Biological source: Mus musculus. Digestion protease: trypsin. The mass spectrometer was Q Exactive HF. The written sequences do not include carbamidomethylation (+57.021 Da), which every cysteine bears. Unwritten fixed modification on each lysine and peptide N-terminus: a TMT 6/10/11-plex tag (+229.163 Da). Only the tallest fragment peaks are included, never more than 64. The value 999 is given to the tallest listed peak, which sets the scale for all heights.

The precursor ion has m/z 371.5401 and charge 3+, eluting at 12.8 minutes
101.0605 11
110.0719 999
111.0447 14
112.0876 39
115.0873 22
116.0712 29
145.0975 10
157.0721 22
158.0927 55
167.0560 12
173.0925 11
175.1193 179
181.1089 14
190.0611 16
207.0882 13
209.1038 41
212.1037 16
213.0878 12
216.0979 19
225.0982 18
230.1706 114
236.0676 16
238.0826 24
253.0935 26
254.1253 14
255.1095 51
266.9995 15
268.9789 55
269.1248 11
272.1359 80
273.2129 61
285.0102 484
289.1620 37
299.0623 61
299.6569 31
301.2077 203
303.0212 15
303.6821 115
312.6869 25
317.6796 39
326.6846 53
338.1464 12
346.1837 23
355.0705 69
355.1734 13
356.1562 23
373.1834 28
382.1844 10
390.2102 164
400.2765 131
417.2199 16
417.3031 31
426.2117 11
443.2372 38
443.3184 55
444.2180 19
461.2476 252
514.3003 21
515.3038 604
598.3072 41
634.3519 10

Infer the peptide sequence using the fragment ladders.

The precursor has m/z 371.5401 and charge 3+, which gives a neutral mass of 1111.598 Da.

y-ion ladder, read starting at the C-terminus, from H2O plus a proton (19.018):
y1 175.1193: +156.1015 = R
y2 289.1620: +114.0427 = N
y3 390.2102: +101.0482 = T
y4 461.2476: +71.0374 = A
y5 598.3072: +137.0596 = H
Last y -> MH+ (whole peptide): 514.30 = tentatively E + R, or V + W, after taking off the terminal +229.16, order unknown

b series (read from the N-terminus; start 1.007, a proton):
b1 301.2077: +300.2004 = A with the terminal +229.16
b2 400.2765: +99.0688 = V
b3 515.3038: +115.0273 = D

Spectrum assigned to AVDHATNR (calc. 1111.594 Da).

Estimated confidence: secure
What each peak is:
y1 +R	175.1193
y2 +N	289.1620
y3 +T	390.2102
y4 +A	461.2476
y5 +H	598.3072
y5^2	299.6569
b1 +A	301.2077
b2 +V	400.2765
b3 +D	515.3038
b4^2 +H	326.6846
y1-NH3	158.0927
y2-NH3	272.1359
y3-NH3	373.1834
y4-H2O	443.2372
y4-NH3	444.2180
b4-H2O	634.3519
b4-H2O^2	317.6796
a1	273.2129
int. AT-CO	145.0975
int. AT	173.0925
int. HA-CO	181.1089
int. HA	209.1038
int. TN	216.0979
int. DH-CO	225.0982
int. DH	253.0935
imm. H	110.0719
imm. R-NH3	112.0876
whole tag	230.1706